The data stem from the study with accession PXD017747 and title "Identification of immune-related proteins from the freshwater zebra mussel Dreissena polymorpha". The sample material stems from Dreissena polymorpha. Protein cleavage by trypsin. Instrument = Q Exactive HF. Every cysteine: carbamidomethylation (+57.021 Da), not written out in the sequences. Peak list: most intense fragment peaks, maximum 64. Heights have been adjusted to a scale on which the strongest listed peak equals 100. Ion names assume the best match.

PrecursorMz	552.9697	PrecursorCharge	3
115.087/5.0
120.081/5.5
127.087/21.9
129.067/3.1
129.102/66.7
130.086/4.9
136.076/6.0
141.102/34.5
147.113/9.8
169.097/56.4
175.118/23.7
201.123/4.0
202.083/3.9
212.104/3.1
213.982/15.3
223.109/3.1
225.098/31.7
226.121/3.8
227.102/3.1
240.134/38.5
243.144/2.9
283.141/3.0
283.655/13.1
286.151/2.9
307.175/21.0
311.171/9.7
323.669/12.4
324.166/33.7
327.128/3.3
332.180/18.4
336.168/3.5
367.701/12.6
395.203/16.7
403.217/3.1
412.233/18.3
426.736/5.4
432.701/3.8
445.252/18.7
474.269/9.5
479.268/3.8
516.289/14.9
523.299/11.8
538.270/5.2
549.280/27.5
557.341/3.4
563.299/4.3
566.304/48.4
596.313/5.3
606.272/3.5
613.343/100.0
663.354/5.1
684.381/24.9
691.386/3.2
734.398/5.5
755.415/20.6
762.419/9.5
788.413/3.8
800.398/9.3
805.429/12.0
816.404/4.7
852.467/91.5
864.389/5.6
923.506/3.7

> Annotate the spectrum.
{"141.102": "int(PA-CO)", "169.097": "int(PA)", "175.118": "y1+", "225.098": "b2+", "240.134": "int(PAA)", "243.144": "int(AK[Carbamyl])", "283.655": "b5++", "286.151": "y2-NH3+", "307.175": "y6++", "311.171": "int(AAPA)", "323.669": "b6-NH3++", "324.166": "b3+", "332.180": "b6++", "367.701": "b7++", "395.203": "b4+", "403.217": "b8++", "426.736": "y9++", "445.252": "y4+", "479.268": "int(HVAK[Carbamyl])", "516.289": "y5+", "549.280": "b5-NH3+", "566.304": "b5+", "596.313": "y6-NH3+", "613.343": "y6+", "663.354": "b6+", "684.381": "y7+", "734.398": "b7+", "755.415": "y8+", "788.413": "b8-NH3+", "805.429": "b8+", "852.467": "y9+", "923.506": "y10+"}

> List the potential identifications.
#1 SHVAK[Carbamyl]PAAPAAPAAAQR (prob. 0.90)

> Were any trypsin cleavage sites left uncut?
Zero missed sites.

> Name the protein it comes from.
Microtubule-associated protein RP/EB family member 1 (DPMN_155014, A0A9D4J7I1), residues 151 to 167.

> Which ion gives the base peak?
m/z: 613.343 | Ion: y6+ | Description: the last 6 residues (PAAAQR), charge 1+